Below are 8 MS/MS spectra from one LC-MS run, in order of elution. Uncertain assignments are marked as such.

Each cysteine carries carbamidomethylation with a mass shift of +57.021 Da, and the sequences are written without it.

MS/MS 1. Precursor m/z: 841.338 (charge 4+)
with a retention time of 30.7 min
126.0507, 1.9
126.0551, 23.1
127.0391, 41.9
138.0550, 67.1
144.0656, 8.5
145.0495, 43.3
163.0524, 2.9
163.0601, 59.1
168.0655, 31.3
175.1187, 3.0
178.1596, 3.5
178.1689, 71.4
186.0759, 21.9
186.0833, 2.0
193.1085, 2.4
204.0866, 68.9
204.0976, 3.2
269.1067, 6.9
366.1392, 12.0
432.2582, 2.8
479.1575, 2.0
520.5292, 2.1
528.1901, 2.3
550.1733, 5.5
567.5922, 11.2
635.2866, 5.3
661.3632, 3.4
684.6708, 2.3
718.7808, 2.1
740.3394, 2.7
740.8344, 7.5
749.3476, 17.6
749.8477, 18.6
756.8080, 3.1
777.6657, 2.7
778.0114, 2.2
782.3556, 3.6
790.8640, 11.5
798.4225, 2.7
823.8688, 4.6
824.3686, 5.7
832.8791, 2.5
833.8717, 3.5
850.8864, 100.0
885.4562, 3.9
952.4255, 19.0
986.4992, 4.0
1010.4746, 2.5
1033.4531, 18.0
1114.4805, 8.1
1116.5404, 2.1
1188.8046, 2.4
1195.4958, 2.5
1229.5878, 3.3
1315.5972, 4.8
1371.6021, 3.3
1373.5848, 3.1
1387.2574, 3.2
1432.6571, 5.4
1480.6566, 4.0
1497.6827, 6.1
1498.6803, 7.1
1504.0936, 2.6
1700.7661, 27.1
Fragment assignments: y1 +R (175.1187) | y4 +GSL (432.2582) | y6 +TQ (661.3632) | y7 +H (798.4225) | y8 +S (885.4562) | y9 +T (986.4992) | y11 +NE (1229.5878) | b2 +HM (269.1067) | b2-H2O^2 (126.0507) | ox HexNAc fragment (138.0550) | ox HexNAc fragment (144.0656) | ox HexNAc-2H2O (168.0655) | ox HexNAc-H2O (186.0759) | ox HexNAc (204.0866) | ox HexHexNAc (366.1392) | ox Hex2HexNAc (528.1901) | Y1^3 (567.5922) | Y2^3 (635.2866) | Y0^2 (749.3476) | Y1^2 (850.8864) | Y2^2 (952.4255) | Y3^2 (1033.4531) | Y4^2 (1114.4805) | Y5^2 (1195.4958) | Y0 (1497.6827) | Y1 (1700.7661) | Y0^2+i (749.8477) | Y0+i (1498.6803)
Sequence: HMN[Glycan:HexNAc2Hex9]ETSHTQGSLR
Assignment confidence: 0.90
Lower-ranked matches: none in contention
Molecular formula: C129H212N24O77S
Neutral mass: 3361.323 Da

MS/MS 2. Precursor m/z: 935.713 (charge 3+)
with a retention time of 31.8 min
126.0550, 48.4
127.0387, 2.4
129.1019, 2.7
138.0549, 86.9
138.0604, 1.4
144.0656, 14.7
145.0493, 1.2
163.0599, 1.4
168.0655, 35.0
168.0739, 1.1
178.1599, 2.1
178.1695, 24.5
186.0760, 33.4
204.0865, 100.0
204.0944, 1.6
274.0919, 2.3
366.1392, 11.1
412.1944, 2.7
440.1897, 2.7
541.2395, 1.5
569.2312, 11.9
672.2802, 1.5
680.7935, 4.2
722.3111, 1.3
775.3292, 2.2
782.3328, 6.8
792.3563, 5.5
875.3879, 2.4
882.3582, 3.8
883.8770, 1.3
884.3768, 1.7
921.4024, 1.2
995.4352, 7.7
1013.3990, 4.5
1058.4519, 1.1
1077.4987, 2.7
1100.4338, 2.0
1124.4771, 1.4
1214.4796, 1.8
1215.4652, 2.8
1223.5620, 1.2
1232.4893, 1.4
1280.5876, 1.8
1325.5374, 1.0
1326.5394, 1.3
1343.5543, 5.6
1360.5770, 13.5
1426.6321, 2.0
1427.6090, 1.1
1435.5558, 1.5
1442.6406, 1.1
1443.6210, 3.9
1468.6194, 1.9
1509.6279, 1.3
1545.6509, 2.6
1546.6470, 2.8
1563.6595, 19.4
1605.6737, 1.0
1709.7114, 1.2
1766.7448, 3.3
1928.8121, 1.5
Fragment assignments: y7 (792.3563) | y8 +E (921.4024) | y9 +H (1058.4519) | b4 (440.1897) | b5 +E (569.2312) | b8 +PSE (882.3582) | b9 +M (1013.3990) | b10 +S (1100.4338) | b11 +N (1214.4796) | y1-H2O (129.1019) | y7-NH3 (775.3292) | a4 (412.1944) | a5 (541.2395) | ox HexNAc fragment (138.0549) | ox HexNAc fragment (144.0656) | ox HexNAc-2H2O (168.0655) | ox HexNAc-H2O (186.0760) | ox HexNAc (204.0865) | ox HexHexNAc (366.1392) | Y0^2 (680.7935) | Y1^2 (782.3328) | Y2^2 (883.8770) | Y0 (1360.5770) | Y1 (1563.6595) | Y1+Fuc (1709.7114) | Y2 (1766.7448) | Y2^2+i (884.3768)
Sequence: STNHEPSEMSN[Glycan:HexNAc4Hex3Fuc1]K
Assignment confidence: 0.90
Lower-ranked matches: none in contention
Molecular formula: C109H177N21O62S
Neutral mass: 2804.117 Da

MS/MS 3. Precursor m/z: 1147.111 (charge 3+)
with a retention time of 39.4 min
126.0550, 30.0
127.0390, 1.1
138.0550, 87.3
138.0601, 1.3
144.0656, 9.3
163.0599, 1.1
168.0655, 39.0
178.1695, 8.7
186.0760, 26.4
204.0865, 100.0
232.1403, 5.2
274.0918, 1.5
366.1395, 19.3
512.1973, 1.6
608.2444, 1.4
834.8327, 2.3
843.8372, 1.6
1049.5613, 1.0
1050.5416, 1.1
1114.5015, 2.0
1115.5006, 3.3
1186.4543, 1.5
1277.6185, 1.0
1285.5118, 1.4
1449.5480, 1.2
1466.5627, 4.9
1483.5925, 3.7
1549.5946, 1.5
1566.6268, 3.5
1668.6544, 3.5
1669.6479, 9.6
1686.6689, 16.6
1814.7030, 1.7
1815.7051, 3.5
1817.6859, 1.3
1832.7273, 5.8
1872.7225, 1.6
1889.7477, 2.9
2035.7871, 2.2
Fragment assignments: no assignments
Sequence: no confident match
Neutral mass: 3438.311 Da

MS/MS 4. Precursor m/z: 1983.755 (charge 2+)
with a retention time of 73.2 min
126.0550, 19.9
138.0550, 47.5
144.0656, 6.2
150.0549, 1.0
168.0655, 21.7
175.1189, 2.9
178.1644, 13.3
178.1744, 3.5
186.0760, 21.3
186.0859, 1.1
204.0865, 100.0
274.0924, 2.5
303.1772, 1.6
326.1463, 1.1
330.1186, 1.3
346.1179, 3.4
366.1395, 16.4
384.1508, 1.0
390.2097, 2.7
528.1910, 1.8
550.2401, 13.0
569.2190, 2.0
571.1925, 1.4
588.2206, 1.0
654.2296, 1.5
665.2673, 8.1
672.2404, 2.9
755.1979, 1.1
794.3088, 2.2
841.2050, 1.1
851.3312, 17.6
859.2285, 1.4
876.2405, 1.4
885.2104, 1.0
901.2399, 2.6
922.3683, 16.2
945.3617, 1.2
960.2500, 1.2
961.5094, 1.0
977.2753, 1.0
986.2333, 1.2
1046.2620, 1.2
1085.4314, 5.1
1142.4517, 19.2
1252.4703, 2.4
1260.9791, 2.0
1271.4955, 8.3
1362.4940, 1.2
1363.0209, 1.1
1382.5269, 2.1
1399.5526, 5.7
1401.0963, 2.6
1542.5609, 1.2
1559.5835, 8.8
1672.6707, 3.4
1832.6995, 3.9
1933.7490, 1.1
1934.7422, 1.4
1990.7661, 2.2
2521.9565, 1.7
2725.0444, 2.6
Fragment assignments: no assignments
Sequence: unidentified
Neutral mass: 3965.495 Da

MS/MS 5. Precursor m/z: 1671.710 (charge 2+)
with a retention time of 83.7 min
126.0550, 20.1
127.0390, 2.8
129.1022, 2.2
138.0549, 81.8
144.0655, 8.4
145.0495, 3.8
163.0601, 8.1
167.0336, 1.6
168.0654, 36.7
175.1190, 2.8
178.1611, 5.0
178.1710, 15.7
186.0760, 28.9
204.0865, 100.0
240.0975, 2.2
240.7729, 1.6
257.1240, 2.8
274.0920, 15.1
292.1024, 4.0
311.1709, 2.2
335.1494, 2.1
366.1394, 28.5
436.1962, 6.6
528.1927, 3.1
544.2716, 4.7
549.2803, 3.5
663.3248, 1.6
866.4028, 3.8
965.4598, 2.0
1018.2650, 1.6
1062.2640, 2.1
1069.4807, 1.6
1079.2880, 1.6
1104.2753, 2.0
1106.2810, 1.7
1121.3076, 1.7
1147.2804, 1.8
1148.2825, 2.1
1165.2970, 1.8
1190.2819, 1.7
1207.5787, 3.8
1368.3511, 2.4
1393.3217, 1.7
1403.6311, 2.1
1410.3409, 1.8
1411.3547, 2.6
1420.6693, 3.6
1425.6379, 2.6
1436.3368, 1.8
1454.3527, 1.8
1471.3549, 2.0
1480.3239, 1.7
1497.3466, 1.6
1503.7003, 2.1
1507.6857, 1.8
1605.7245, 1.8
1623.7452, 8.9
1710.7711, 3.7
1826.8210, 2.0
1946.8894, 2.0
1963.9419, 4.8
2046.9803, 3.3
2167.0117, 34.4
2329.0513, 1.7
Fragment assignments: y1 +R (175.1190) | y2 +C (335.1494) | y3 +T (436.1962) | y4 +L (549.2803) | y5 +N (663.3248) | y12 (1420.6693) | y13 +S (1507.6857) | b5 (544.2716) | y12-NH3 (1403.6311) | b3-H2O (311.1709) | ox HexNAc fragment (138.0549) | ox HexNAc fragment (144.0655) | ox HexNAc-2H2O (168.0654) | ox HexNAc-H2O (186.0760) | ox HexNAc (204.0865) | ox HexHexNAc (366.1394) | ox Hex2HexNAc (528.1927) | Y0 (1963.9419) | Y1 (2167.0117) | QQ internal (257.1240)
Sequence: VTQQSPTSMNQVNLTCR with an N-glycan of about 1378 Da, composition not settled
Assignment confidence: 0.90
Lower-ranked matches: none in contention
Neutral mass: 3341.405 Da

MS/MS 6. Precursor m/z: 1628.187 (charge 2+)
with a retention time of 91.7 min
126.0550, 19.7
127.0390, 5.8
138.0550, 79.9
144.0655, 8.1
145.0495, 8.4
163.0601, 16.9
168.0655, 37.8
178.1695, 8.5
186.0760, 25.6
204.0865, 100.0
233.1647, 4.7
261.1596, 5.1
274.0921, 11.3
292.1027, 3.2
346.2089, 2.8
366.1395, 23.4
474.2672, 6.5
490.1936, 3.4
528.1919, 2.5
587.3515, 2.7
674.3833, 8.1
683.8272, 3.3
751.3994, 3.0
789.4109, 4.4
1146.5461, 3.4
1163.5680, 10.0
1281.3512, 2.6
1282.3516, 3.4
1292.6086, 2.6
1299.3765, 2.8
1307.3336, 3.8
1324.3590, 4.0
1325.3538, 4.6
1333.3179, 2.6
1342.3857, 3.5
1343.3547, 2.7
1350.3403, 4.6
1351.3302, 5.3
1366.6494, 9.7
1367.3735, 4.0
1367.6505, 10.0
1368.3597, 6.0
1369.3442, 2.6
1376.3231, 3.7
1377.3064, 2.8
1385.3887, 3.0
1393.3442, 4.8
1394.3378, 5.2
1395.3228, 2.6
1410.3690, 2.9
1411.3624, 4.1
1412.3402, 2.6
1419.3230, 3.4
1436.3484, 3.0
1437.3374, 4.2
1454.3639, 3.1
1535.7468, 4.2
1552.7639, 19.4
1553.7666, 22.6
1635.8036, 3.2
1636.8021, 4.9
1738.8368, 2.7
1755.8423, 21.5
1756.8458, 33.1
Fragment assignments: y3 +AQK (346.2089) | y4 +Q (474.2672) | y5 +I (587.3515) | y6 +S (674.3833) | y7 +D (789.4109) | y10 +PYN (1163.5680) | y11 +E (1292.6086) | b2 +FL (261.1596) | y10-NH3 (1146.5461) | a2 (233.1647) | ox HexNAc fragment (138.0550) | ox HexNAc fragment (144.0655) | ox HexNAc-2H2O (168.0655) | ox HexNAc-H2O (186.0760) | ox HexNAc (204.0865) | ox HexHexNAc (366.1395) | ox Hex2HexNAc (528.1919) | Y0 (1552.7639) | Y1 (1755.8423) | PYND internal (490.1936) | Y0+i (1553.7666) | Y1+i (1756.8458)
Sequence: FLEPYNDSIQAQK with an N-glycan of about 1703 Da, composition not settled
Assignment confidence: 0.90
Lower-ranked matches: none in contention
Neutral mass: 3254.359 Da

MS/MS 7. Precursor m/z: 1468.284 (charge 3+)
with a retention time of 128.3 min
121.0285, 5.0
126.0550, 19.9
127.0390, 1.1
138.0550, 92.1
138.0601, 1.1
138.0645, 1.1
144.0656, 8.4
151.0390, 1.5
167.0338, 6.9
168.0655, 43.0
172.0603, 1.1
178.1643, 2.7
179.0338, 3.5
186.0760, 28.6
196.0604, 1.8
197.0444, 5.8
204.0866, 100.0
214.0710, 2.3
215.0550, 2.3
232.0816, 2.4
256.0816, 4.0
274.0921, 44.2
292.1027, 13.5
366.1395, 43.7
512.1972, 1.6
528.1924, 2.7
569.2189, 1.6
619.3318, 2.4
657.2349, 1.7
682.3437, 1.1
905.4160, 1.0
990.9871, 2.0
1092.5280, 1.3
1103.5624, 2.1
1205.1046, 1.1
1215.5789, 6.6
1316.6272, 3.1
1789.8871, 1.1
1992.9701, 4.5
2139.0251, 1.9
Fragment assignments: y7 (905.4160) | y10 +PNV (1215.5789) | y11 +T (1316.6272) | ox HexNAc fragment (138.0550) | ox HexNAc fragment (144.0656) | ox HexNAc-2H2O (168.0655) | ox HexNAc-H2O (186.0760) | ox HexNAc (204.0866) | ox NeuAc-H2O (274.0921) | ox NeuAc (292.1027) | ox HexHexNAc (366.1395) | ox HexHexNAcFuc (512.1972) | ox Hex2HexNAc (528.1924) | ox HexHexNAcNeuAc (657.2349) | Y0 (1789.8871) | Y1 (1992.9701) | Y1+Fuc (2139.0251)
Sequence: FLNVTPNVEVNVECR plus an N-glycan near 2612 Da; its composition is open, taking the precursor as the M+1 isotope peak
Assignment confidence: 0.90
Lower-ranked matches: none in contention
Neutral mass: 4401.830 Da

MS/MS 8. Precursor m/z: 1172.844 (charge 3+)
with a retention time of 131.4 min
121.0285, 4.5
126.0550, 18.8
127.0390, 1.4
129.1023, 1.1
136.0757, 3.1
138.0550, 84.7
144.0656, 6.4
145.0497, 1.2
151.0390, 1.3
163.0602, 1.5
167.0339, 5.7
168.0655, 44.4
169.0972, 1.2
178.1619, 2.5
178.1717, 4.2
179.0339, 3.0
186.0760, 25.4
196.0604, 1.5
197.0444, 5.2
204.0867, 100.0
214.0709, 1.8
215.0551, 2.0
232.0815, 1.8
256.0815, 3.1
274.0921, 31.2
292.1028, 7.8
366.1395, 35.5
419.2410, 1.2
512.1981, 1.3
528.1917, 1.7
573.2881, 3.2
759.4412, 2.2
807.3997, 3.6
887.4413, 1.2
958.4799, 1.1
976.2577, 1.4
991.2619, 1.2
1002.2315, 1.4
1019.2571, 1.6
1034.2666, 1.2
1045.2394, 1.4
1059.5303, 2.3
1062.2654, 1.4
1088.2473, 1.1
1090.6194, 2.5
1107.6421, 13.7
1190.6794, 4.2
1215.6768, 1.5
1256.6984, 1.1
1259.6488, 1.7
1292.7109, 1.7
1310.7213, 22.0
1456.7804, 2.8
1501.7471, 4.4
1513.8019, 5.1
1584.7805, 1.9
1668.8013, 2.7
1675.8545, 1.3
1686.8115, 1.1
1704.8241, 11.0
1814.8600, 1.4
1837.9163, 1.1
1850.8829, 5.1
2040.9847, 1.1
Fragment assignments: y3 +PFR (419.2410) | y7 (887.4413) | y8 +A (958.4799) | y9 +T (1059.5303) | y11 +TV (1259.6488) | ox HexNAc fragment (138.0550) | ox HexNAc fragment (144.0656) | ox HexNAc-2H2O (168.0655) | ox HexNAc-H2O (186.0760) | ox HexNAc (204.0867) | ox HexHexNAc (366.1395) | ox HexHexNAcFuc (512.1981) | ox Hex2HexNAc (528.1917) | Y0 (1501.7471) | Y1 (1704.8241) | Y1+Fuc (1850.8829) | immonium Y (136.0757)
Sequence: NQTVTATFGYPFR carrying about 2013 Da of N-glycan of unsettled composition, taking the precursor as the M+2 isotope peak
Assignment confidence: 0.90
Lower-ranked matches: none in contention
Neutral mass: 3515.510 Da

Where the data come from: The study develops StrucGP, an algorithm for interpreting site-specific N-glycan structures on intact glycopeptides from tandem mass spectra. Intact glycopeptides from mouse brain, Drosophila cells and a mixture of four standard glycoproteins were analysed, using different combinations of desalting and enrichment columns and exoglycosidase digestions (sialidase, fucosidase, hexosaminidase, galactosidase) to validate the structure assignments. Proteins reduced (DTT), alkylated (iodoacetamide), trypsin digested twice, desalted on C18/HLB; intact glycopeptides enriched by Oasis MAX and/or ZIC-HILIC in different orders; some treated with exoglycosidases; LC-MS/MS on Orbitrap Fusion Lumos with stepped collision energy. The digest was prepared with trypsin. Data were collected with HCD fragmentation on Orbitrap Fusion Lumos.